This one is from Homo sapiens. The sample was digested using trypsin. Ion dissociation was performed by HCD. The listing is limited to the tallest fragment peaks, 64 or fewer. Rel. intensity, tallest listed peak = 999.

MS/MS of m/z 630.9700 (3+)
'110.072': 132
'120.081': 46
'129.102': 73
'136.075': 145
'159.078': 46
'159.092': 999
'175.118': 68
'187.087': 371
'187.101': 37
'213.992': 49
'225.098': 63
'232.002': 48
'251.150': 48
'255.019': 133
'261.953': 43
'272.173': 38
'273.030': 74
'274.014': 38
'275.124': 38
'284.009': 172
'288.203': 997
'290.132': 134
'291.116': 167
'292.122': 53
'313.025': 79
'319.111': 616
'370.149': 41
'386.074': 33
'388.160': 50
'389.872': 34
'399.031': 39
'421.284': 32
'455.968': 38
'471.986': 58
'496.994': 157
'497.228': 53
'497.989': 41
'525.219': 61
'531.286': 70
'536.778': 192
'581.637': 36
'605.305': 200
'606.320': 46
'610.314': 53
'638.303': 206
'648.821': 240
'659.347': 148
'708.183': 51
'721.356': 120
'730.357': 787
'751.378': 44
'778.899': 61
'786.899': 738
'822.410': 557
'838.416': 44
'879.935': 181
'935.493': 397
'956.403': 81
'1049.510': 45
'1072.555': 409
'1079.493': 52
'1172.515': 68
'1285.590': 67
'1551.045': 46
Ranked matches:
#1 MWIYSHHIYQQDLR with an M+1 precursor (prob. 0.85)
Chemical formula: C87H124N24O22S
Explained intensity: 66%
Cleavages seen: 12 of 13
From protein: RWD domain-containing protein 2A (RWDD2A, Q9UIY3)
Location: 158-171
Assignments:
110.072	Imm-H
136.075	Imm-Y
159.092	Imm-W
175.118	y_1
225.098	internal-SH
251.150	internal-HI
275.124	internal-HH
288.203	y_2
290.132	a_2
370.149	internal-YSH-18
388.160	internal-YSH
525.219	internal-YSHH
531.286	y_4
536.778	y_8^2
605.305	y_9^2
648.821	y_10^2
659.347	y_5
721.356	y_11-18^2
730.357	y_11^2
786.899	y_12^2
822.410	y_6
879.935	y_13^2
935.493	y_7
1072.555	y_8